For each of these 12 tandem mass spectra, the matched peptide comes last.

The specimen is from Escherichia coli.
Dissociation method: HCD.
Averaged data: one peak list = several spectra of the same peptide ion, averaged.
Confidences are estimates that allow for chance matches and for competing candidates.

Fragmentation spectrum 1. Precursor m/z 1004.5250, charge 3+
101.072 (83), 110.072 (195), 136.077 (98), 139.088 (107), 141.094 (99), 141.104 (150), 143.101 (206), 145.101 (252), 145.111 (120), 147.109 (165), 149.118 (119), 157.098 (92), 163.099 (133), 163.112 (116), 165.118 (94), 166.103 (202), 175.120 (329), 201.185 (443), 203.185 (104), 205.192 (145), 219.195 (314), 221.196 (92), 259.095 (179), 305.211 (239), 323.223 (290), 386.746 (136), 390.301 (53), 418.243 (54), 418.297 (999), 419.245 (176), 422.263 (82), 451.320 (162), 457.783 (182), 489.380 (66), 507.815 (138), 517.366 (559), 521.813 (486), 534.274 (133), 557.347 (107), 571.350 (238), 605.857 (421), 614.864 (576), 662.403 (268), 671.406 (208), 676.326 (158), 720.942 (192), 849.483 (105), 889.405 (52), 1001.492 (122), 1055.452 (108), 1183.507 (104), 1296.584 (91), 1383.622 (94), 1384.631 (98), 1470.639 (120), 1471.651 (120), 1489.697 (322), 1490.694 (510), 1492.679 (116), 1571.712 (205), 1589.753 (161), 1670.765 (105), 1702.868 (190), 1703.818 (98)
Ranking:
1. (itraq8)-FAAK(itraq8)VSIDTSSLQYENDDLMR (prob. 90%)
Calculated mass: 3010.5531 Da; Matched intensity: 18%; From protein: Formate acetyltransferase 1 (pflB, P09373); Taxon: Escherichia coli
Assignments:
101.072: immonium Q
136.077: immonium Y
175.120: y1
305.211: whole tag
419.245: y3
534.274: y4
720.942: b8++
849.483: b11-H2O++
1055.452: y8
1183.507: y9
1296.584: y10
1383.622: y11
1384.631: y11 iso1
1470.639: y12
1471.651: y12 iso1
1571.712: y13

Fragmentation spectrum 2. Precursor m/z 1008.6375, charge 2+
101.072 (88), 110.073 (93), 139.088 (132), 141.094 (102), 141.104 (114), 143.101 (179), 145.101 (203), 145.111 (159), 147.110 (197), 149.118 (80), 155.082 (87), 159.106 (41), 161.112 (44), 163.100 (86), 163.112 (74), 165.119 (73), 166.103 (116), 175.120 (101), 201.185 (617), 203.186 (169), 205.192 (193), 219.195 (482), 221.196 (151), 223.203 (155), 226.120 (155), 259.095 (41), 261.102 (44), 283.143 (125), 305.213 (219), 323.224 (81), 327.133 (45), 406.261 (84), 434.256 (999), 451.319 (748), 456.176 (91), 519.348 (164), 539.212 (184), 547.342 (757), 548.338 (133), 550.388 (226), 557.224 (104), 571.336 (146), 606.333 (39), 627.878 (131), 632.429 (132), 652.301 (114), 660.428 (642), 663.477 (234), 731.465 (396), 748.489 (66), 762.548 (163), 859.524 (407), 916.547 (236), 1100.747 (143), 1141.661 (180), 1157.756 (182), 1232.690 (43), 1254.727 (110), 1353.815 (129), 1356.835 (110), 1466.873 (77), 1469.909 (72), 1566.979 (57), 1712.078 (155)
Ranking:
1. (itraq8)-ELIAQGPQIVLVK(itraq8) (prob. 99%)
Calculated mass: 2015.2604 Da; Matched intensity: 58%; From protein: Pyridoxal kinase PdxY (pdxY, P77150); Taxon: Escherichia coli
Assignments:
101.072: immonium Q
155.082: internal GP
226.120: internal PQ
283.143: internal QGP
305.213: whole tag
406.261: a1
434.256: b1
451.319: y1
519.348: a2
547.342: b2
548.338: b2 iso1
550.388: y2
632.429: a3
660.428: b3
663.477: y3
731.465: b4
762.548: y4
859.524: b5
916.547: b6
1100.747: y7
1141.661: b8
1157.756: y8
1254.727: b9
1353.815: b10
1356.835: y10
1466.873: b11

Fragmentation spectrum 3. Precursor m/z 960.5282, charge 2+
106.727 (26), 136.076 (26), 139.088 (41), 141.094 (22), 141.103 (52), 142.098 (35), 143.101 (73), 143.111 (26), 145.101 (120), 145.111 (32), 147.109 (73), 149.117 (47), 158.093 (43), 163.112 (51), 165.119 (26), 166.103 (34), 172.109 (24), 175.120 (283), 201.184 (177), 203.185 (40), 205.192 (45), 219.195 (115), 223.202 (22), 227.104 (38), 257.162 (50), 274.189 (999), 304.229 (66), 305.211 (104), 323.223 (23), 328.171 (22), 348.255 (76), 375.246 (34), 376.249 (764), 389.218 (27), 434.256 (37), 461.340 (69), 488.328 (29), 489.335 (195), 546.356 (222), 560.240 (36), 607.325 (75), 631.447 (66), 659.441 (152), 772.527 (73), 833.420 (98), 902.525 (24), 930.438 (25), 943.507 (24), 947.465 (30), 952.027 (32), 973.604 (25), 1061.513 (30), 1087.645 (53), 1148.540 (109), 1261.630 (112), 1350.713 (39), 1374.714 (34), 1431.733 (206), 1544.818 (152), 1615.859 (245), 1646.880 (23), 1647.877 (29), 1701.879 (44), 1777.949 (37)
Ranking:
1. (itraq8)-AIGIISNNPEFADVR (prob. 99%)
Calculated mass: 1919.0419 Da; Matched intensity: 71%; From protein: Lactaldehyde reductase (fucO, P0A9S1); Taxon: Escherichia coli
Assignments:
158.093: y1-NH3
175.120: y1
227.104: internal PE
257.162: y2-NH3
274.189: y2
305.211: whole tag
348.255: a1
376.249: b1
389.218: y3
461.340: a2
489.335: b2
546.356: b3
560.240: internal PEFAD
607.325: y5
631.447: a4
659.441: b4
772.527: b5
833.420: y7
930.438: y8-NH3
947.465: y8
952.027: precursor-NH3++
973.604: b7
1061.513: y9
1087.645: b8
1148.540: y10
1261.630: y11
1374.714: y12
1431.733: y13
1544.818: y14
1646.880: b13
1647.877: b13 iso1

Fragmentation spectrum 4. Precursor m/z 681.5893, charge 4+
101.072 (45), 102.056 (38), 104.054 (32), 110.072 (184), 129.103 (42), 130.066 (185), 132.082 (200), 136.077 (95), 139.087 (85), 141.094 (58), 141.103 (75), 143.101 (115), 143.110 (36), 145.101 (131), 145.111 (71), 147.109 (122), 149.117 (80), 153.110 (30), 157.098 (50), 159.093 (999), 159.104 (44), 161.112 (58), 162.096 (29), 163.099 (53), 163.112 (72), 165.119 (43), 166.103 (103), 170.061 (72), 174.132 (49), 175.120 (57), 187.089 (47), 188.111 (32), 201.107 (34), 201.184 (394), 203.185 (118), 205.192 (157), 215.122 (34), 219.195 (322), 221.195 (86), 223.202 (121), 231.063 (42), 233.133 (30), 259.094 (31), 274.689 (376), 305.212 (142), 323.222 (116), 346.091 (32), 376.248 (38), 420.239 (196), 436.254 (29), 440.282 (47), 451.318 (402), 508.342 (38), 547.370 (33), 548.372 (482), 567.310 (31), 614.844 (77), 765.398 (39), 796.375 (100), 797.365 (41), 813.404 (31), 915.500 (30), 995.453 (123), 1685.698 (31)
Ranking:
1. (itraq8)-DFNDK(itraq8)WDDDDDWPK(itraq8) (prob. 99%)
Calculated mass: 2722.3279 Da; Matched intensity: 43%; From protein: UPF0370 protein YpfN (ypfN, Q2EET2); Taxon: Escherichia coli
Assignments:
159.093: immonium W
274.689: y2++
305.212: whole tag
346.091: internal DDD
420.239: b1
451.318: y1
548.372: y2
567.310: b2
614.844: b5++
765.398: b7++
796.375: b4
797.365: b4 iso1
995.453: b11++

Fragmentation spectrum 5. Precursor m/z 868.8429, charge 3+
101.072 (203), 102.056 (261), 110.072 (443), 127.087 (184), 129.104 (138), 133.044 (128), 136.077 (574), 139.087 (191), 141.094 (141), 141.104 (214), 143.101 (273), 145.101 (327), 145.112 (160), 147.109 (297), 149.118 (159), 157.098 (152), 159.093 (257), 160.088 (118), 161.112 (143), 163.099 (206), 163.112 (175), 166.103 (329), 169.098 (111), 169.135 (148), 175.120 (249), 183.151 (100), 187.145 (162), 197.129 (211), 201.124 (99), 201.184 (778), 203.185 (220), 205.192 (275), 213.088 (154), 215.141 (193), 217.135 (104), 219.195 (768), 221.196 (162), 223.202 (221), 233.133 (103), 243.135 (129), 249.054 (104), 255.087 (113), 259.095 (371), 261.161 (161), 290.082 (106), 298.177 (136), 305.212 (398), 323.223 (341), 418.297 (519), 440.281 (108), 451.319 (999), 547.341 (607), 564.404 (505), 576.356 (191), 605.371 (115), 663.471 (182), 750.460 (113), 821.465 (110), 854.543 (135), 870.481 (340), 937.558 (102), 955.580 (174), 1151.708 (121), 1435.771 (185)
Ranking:
1. (itraq8)-IEPPLTLTIEQC(cam)ELVIK(itraq8) (prob. 99%)
Calculated mass: 2603.5069 Da; Matched intensity: 26%; From protein: Putrescine aminotransferase (patA, P42588); Taxon: Escherichia coli
Assignments:
101.072: immonium Q
102.056: immonium E
133.044: immonium C(cam)
305.212: whole tag
418.297: b1
451.319: y1
547.341: b2
564.404: y2
663.471: y3
955.580: b6
1151.708: b8-H2O

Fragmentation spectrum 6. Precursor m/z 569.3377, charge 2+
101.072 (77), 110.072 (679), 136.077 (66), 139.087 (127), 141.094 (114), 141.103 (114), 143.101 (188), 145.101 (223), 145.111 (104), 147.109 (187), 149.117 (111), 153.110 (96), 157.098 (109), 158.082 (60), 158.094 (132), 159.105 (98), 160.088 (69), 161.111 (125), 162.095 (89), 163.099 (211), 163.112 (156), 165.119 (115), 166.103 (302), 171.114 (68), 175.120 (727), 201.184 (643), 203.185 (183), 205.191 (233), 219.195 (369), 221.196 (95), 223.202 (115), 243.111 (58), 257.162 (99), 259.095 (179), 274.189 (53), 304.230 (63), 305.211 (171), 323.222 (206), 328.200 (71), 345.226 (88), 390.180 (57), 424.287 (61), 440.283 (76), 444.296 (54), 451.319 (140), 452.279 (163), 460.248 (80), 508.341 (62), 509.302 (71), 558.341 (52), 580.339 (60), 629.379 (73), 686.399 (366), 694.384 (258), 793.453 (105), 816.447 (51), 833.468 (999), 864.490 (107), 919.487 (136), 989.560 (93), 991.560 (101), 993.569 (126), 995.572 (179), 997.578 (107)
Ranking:
1. (itraq8)-FGANVAVR (prob. 99%)
Calculated mass: 1136.6609 Da; Matched intensity: 26%; From protein: Esterase FrsA (frsA, P04335); Taxon: Escherichia coli
Assignments:
158.094: y1-NH3
175.120: y1
243.111: internal GAN
257.162: y2-NH3
274.189: y2
305.211: whole tag
328.200: y3-NH3
345.226: y3
424.287: a1
444.296: y4
452.279: b1
509.302: b2
558.341: y5
580.339: b3
629.379: y6
686.399: y7
694.384: b4
793.453: b5
864.490: b6

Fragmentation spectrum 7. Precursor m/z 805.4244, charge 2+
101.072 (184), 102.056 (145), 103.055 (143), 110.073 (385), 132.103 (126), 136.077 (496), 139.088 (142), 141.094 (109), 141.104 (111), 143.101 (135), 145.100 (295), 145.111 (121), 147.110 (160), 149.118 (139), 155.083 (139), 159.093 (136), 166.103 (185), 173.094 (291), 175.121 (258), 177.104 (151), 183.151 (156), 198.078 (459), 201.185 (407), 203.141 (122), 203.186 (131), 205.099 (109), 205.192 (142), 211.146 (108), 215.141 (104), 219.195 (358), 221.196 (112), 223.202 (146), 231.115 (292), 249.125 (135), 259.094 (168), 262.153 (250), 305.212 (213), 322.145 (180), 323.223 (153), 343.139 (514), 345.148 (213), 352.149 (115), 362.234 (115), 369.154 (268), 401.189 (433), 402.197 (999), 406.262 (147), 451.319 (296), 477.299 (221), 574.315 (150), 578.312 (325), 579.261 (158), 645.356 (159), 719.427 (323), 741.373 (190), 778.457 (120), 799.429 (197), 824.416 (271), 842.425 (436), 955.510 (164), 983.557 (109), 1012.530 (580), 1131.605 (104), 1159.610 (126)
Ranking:
1. (itraq8)-GTDYTIGFFTAL (prob. 99%)
Calculated mass: 1608.8342 Da; Matched intensity: 23%; From protein: ATP-dependent 6-phosphofructokinase isozyme 1 (pfkA, P0A796); Taxon: Escherichia coli
Assignments:
132.103: y1
136.077: immonium Y
203.141: y2
305.212: whole tag
362.234: b1
578.312: b3
741.373: b4
824.416: b5-H2O
842.425: b5
955.510: b6
1012.530: b7
1131.605: a8
1159.610: b8

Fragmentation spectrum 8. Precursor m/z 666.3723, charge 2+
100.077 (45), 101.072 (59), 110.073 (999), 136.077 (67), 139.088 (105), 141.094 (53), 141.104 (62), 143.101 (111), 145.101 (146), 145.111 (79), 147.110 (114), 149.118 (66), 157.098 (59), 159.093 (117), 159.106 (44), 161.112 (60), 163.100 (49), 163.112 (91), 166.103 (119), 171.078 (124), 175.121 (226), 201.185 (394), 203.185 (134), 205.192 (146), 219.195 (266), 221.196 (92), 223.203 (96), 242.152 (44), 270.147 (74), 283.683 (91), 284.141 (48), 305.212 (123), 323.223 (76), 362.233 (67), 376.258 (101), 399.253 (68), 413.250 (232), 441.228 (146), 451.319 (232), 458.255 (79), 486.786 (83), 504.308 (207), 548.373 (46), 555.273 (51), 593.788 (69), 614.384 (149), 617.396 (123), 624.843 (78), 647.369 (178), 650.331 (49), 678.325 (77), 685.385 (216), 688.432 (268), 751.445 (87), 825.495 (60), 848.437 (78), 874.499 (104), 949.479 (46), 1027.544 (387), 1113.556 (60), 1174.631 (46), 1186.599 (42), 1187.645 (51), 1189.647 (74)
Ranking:
1. (itraq8)-GGLDINPWR (prob. 90%)
Calculated mass: 1330.7300 Da; Matched intensity: 16%; From protein: NADPH-dependent 7-cyano-7-deazaguanine reductase (queF, Q46920); Taxon: Escherichia coli
Assignments:
159.093: immonium W
175.121: y1
305.212: whole tag
362.233: b1
441.228: y3-NH3
458.255: y3
555.273: y4-NH3
647.369: b4
685.385: y5
874.499: b6

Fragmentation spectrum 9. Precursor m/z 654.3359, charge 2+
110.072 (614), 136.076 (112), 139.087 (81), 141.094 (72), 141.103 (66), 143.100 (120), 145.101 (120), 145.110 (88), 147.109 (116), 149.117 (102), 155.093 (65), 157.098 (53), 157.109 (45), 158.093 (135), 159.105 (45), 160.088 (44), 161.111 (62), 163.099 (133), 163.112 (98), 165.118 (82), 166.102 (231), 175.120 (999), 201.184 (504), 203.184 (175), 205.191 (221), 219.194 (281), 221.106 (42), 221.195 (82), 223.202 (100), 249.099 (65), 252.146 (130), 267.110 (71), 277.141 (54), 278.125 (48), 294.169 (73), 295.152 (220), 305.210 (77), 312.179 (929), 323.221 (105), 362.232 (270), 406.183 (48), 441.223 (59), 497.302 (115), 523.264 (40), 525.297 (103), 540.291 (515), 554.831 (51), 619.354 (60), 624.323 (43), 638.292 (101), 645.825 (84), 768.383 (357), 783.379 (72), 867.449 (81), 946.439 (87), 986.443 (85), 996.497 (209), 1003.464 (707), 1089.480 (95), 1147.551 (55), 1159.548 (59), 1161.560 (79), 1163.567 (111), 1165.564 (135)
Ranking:
1. (itraq8)-GYQDVEHR (prob. 99%)
Calculated mass: 1306.6573 Da; Matched intensity: 53%; From protein: Bifunctional polymyxin resistance protein ArnA (arnA, P77398); Taxon: Escherichia coli
Assignments:
110.072: immonium H
136.076: immonium Y
157.109: y1-H2O
158.093: y1-NH3
175.120: y1
249.099: internal EH-H2O
267.110: internal EH
294.169: y2-H2O
295.152: y2-NH3
305.210: whole tag
312.179: y2
362.232: b1
441.223: y3
497.302: a2
523.264: y4-NH3
525.297: b2
540.291: y4
638.292: y5-NH3
645.825: precursor-NH3++
768.383: b4
783.379: y6
867.449: b5
946.439: y7
996.497: b6

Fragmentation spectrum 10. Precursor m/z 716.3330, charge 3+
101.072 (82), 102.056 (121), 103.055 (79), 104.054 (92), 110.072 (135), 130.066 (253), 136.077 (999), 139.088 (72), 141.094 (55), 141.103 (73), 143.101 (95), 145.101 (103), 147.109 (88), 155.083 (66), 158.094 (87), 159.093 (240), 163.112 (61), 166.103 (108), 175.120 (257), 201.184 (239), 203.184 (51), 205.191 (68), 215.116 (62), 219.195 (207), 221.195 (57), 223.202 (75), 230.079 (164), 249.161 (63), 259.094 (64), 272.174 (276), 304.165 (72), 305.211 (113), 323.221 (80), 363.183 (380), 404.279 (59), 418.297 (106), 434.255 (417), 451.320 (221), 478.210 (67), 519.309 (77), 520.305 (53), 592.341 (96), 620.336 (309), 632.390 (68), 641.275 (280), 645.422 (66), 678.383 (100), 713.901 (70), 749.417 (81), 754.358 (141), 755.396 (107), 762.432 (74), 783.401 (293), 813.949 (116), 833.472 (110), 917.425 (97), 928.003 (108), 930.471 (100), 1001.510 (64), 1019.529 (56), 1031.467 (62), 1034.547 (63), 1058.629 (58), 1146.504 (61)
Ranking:
1. (itraq8)-EWYFAN(deam)NYIYDMGR (prob. 90%)
2. (itraq8)-EWYFANN(deam)YIYDMGR (prob. 10%)
The fragments leave the site open.
Calculated mass: 2145.9773 Da; Matched intensity: 52%; From protein: Nucleoside-specific channel-forming protein Tsx (tsx, P0A927); Taxon: Escherichia coli
Assignments under the best match:
102.056: immonium E
104.054: immonium M
136.077: immonium Y
158.094: y1-NH3
159.093: immonium W
175.120: y1
215.116: y2-NH3
230.079: internal N(deam)N
305.211: whole tag
363.183: y3
434.255: b1
478.210: y4
592.341: a2
620.336: b2
641.275: y5
754.358: y6
783.401: b3
917.425: y7
930.471: b4
1001.510: b5
1031.467: y8
1146.504: y9

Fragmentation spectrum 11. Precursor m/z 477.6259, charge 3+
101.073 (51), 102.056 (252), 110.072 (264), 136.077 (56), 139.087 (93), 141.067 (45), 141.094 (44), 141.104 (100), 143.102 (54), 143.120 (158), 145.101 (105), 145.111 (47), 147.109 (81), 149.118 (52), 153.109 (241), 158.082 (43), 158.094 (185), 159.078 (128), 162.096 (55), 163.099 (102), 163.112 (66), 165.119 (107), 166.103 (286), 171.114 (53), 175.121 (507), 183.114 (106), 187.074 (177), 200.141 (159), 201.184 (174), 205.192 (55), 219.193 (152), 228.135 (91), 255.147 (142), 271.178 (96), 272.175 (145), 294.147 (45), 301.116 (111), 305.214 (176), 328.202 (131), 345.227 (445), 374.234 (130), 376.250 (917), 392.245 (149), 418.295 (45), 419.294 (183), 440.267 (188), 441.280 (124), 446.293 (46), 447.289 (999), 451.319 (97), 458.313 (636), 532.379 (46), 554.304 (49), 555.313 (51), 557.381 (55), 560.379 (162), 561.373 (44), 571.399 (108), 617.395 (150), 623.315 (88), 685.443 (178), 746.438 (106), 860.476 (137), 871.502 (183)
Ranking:
1. (itraq8)-AAIGENILGLR (prob. 99%)
Calculated mass: 1429.8560 Da; Matched intensity: 65%; From protein: Hydroxylamine reductase (hcp, P75825); Taxon: Escherichia coli
Assignments:
102.056: immonium E
143.120: internal IG-CO
158.094: y1-NH3
159.078: internal GE-CO
171.114: internal IG
175.121: y1
187.074: internal GE
200.141: internal NI-CO
228.135: internal NI
271.178: y2-NH3
301.116: internal GEN
305.214: whole tag
328.202: y3-NH3
345.227: y3
376.250: b1
419.294: a2
441.280: y4-NH3
447.289: b2
458.313: y4
532.379: a3
560.379: b3
561.373: b3 iso1
571.399: y5
617.395: b4
685.443: y6
746.438: b5
860.476: b6
871.502: y8

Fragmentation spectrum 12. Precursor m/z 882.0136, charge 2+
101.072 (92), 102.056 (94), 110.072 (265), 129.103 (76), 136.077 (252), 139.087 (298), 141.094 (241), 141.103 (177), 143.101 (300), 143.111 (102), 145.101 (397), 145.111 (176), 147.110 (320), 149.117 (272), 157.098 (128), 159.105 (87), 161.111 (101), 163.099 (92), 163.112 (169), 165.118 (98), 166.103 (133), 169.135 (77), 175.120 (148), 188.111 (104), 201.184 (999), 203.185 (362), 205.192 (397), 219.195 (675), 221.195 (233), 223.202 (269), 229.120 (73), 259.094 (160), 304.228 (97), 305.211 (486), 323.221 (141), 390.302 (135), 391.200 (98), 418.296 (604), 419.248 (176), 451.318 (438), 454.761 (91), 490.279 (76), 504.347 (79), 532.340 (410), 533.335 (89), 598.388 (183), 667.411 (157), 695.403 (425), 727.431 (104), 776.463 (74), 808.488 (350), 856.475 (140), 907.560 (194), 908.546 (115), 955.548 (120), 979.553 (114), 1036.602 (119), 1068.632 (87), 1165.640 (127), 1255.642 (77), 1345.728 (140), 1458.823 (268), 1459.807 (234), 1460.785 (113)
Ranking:
1. (itraq8)-INYLVEEFK(itraq8) (prob. 99%)
Calculated mass: 1762.0126 Da; Matched intensity: 36%; From protein: Chaperone protein DnaK (dnaK, P0A6Y8); Taxon: Escherichia coli
Assignments:
102.056: immonium E
136.077: immonium Y
305.211: whole tag
390.302: a1
391.200: internal NYL
418.296: b1
451.318: y1
504.347: a2
532.340: b2
533.335: b2 iso1
598.388: y2
667.411: a3
695.403: b3
727.431: y3
808.488: b4
856.475: y4
907.560: b5
955.548: y5
1036.602: b6
1068.632: y6
1165.640: b7
1345.728: y8